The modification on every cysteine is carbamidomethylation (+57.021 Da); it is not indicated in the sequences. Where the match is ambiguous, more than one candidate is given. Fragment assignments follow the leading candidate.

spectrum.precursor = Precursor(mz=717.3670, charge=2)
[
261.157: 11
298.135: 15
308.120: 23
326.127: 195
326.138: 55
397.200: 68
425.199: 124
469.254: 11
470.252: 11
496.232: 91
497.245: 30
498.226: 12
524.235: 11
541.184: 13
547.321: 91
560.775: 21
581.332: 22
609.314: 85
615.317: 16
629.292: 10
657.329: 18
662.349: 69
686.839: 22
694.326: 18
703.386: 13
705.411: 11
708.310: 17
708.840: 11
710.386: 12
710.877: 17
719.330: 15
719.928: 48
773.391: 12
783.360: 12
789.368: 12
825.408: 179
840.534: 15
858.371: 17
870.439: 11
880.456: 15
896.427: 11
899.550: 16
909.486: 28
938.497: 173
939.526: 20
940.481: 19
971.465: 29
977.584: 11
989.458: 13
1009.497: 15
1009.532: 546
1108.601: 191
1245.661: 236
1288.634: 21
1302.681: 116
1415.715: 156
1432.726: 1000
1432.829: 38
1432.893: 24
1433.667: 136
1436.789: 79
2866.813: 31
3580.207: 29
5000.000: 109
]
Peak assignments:
* 298.135 = a3
* 308.120 = b3-H2O
* 326.127 = b3
* 397.200 = a4
* 425.199 = b4
* 496.232 = b5
* 547.321 = y5
* 609.314 = b6
* 662.349 = y6
* 708.840 = parent-NH3++
* 825.408 = y7
* 938.497 = y8
* 1009.532 = y9
* 1108.601 = y10
* 1245.661 = y11
* 1302.681 = y12
Candidate: MGHVALYDTLTGR
Probability: 0.99
Close rivals: none found
Modified residues: none | Elemental formula: C62H100N18O19S | Calculated monoisotopic mass: 1432.7133 Da | Precursor mass error: +4.3 ppm | Explained intensity: 49% | Cleavages seen: 8 of 12 | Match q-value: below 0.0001

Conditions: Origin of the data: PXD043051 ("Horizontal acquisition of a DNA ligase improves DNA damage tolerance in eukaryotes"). Organism: Adineta vaga. Proteins were cut into peptides with trypsin. Which instrument? timsTOF Pro.